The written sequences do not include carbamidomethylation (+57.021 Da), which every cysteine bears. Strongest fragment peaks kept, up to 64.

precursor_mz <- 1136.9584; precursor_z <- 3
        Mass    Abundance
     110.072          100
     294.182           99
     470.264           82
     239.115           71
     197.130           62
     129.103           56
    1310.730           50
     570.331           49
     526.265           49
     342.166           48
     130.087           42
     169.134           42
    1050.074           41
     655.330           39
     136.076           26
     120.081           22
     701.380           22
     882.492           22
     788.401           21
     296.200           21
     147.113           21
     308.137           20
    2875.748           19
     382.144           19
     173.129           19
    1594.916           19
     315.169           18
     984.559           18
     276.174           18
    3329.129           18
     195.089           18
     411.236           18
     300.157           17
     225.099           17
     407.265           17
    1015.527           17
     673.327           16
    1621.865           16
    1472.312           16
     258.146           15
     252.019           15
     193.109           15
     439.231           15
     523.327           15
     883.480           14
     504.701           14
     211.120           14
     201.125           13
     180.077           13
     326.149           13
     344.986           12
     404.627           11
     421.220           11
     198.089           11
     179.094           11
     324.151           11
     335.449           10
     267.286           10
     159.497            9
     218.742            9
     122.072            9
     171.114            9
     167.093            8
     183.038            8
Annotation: 147.11 (y1+) | 294.18 (y2+) | 407.27 (y3+) | 570.33 (y4+) | 701.38 (y5+) | 788.40 (y6+) | 1015.53 (y8+) | 1310.73 (y11+) | 201.13 (b2+) | 439.23 (b4+) | 526.27 (b5+) | 673.33 (b6+) | 984.56 (b18++) | 1050.07 (b19++) | 129.10 (y1-H2O+) | 130.09 (y1-NH3+) | 276.17 (y2-H2O+) | 421.22 (b4-H2O+) | 655.33 (b6-H2O+) | 882.49 (b8-H2O+) | 883.48 (b8-NH3+) | 173.13 (a2+) | 411.24 (a4+) | 169.13 (PV-CO internal) | 171.11 (LG internal) | 197.13 (PV internal) | 211.12 (TH-CO internal) | 225.10 (HS internal) | 239.12 (TH internal) | 258.15 (SLG internal) | 296.20 (PVV internal) | 308.14 (THS-H2O internal) | 315.17 (VQS internal) | 326.15 (THS internal) | 382.14 (SMY internal) | 523.33 (PVVVQ internal) | 110.07 (imm. H) | 120.08 (imm. F) | 136.08 (imm. Y)
Call: SITHSFKVQTLARSLGLQMPVVVQSMYIFK [high, 90%]
Modified residues: none | Formula: C156H254N40O41S2 | Error: +2.1 ppm | Matched intensity: 73% | Protein: Phytanoyl-CoA dioxygenase domain-containing protein 1 (PHYHD1, Q5SRE7) | Position in protein: 116-145 | Taxon: Homo sapiens | Precursor neutral mass: 3407.853 Da

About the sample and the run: The sample derives from Homo sapiens. Proteins were subjected to digestion with trypsin. Fragmentation type: HCD.